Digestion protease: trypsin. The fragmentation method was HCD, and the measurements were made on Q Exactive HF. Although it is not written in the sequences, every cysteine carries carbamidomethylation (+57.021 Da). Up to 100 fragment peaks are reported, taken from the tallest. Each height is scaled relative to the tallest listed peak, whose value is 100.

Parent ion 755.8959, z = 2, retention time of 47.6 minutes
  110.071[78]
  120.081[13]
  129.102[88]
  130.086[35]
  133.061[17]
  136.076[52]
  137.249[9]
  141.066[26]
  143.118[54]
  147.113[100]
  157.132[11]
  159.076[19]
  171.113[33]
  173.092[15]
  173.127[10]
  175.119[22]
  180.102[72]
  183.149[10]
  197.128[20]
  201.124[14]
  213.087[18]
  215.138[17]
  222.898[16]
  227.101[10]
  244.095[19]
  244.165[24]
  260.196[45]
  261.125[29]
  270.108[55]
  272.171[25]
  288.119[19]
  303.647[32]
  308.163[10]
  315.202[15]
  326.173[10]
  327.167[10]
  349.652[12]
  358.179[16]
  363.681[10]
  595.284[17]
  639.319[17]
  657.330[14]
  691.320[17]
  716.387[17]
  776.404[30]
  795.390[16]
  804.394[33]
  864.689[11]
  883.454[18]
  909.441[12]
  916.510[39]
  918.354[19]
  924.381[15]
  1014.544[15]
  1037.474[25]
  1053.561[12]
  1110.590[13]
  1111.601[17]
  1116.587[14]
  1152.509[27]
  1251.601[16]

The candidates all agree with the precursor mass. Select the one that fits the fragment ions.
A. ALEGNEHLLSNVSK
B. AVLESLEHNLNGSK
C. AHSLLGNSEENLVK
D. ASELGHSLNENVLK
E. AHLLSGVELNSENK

(D)

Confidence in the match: confident, 99%
Fragment ions: 110.07 (Imm-H), 129.10 (y1-H2O), 130.09 (y1-NH3), 141.07 (b2-H2O), 147.11 (y1), 159.08 (b2), 260.20 (y2), 270.11 (b3-H2O), 288.12 (b3), 595.28 (b6), 716.39 (y6), 795.39 (b8), 909.44 (b9), 916.51 (y8), 1053.56 (y9), 1110.59 (y10), 1111.60 (y10 isotope), 1152.51 (b11), 1251.60 (b12)